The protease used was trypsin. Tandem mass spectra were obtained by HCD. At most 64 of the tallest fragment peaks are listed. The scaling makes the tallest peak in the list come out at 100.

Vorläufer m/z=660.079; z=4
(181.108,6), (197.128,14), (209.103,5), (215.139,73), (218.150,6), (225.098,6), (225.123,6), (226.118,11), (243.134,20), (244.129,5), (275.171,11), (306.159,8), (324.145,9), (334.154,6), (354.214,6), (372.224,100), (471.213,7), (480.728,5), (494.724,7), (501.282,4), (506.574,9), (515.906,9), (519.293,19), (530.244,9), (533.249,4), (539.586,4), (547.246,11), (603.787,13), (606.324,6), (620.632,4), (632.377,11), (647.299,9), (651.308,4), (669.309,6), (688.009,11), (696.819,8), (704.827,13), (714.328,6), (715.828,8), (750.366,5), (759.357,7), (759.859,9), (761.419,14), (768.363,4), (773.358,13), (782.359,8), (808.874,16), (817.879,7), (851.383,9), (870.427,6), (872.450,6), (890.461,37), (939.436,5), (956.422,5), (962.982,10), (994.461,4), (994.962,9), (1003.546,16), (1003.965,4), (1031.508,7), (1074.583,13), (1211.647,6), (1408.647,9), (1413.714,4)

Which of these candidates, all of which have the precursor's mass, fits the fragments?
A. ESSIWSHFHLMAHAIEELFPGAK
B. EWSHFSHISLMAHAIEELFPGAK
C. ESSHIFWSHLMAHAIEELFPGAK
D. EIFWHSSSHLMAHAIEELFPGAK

EIFWHSSSHLMAHAIEELFPGAK, candidate D.

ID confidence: 99%
Fragment matches: {"y2": 218.150, "y3": 275.171, "y4": 372.224, "y5": 519.293, "y6": 632.377, "y7": 761.419, "y8": 890.461, "y9": 1003.546, "y10": 1074.583, "y11": 1211.647, "y11++": 606.324, "y13": 1413.714, "y18++": 962.982, "y19++": 1031.508, "y19+++": 688.009, "b2": 243.134, "b13++": 782.359, "b14++": 817.879, "b17+++": 669.309, "y4-H2O": 354.214, "y8-H2O": 872.450, "b2-H2O": 225.123, "b8-H2O": 956.422, "b9-H2O++": 547.246, "b10-H2O++": 603.787, "b12-H2O": 1408.647, "b12-H2O++": 704.827, "b13-H2O++": 773.358, "b14-H2O++": 808.874, "b17-H2O++": 994.461, "a2": 215.139, "int(AH-CO)": 181.108, "int(AH)": 209.103, "int(HS)": 225.098, "int(PGA)": 226.118, "int(FW-CO)": 306.159, "int(WH)": 324.145, "int(FW)": 334.154, "int(FWH)": 471.213, "b17-H2O++ isotope": 994.962}